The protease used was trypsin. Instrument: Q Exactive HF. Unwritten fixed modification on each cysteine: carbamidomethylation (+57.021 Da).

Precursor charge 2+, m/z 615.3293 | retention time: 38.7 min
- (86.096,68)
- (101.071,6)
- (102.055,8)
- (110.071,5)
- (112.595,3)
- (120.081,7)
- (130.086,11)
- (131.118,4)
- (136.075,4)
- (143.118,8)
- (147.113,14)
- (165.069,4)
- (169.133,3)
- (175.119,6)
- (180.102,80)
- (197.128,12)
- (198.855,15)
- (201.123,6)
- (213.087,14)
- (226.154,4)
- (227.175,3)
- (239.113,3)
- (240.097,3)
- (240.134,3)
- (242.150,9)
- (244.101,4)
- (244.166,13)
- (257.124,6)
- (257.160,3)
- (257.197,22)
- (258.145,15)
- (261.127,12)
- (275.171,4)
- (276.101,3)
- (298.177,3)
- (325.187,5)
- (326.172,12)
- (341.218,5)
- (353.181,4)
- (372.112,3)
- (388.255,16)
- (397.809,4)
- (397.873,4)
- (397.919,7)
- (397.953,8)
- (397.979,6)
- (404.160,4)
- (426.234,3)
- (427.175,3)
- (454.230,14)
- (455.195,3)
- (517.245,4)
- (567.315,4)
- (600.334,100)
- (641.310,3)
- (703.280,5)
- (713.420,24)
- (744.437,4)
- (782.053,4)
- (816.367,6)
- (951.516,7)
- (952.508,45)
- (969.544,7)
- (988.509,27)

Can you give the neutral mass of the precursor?
1228.644 Da = 2 × (m/z − 1.00728).

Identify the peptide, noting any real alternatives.
LM[Oxidation]QQLPDIQK, 0.99

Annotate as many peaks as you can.
immonium L/I 86.096 | immonium Q 101.071 | y(1)-NH3 130.086 | y(1) 147.113 | b(2)-CH4SO 197.128 | PD internal 213.087 | QL internal 242.150 | QQ internal 257.124 | y(2)-H2O 257.160 | y(2)-NH3 258.145 | b(2) 261.127 | y(2) 275.171 | M[Oxidation]Q internal 276.101 | b(3)-CH4SO 325.187 | LPD internal 326.172 | y(3) 388.255 | M[Oxidation]QQ internal 404.160 | QLPD internal 454.230 | b(4) 517.245 | y(5) 600.334 | y(6) 713.420 | y(8)-H2O 951.516 | y(8)-NH3 952.508 | y(8) 969.544

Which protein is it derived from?
Prefoldin subunit 3 (G4VDV2), residues 67 to 76.

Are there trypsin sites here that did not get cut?
The peptide contains none.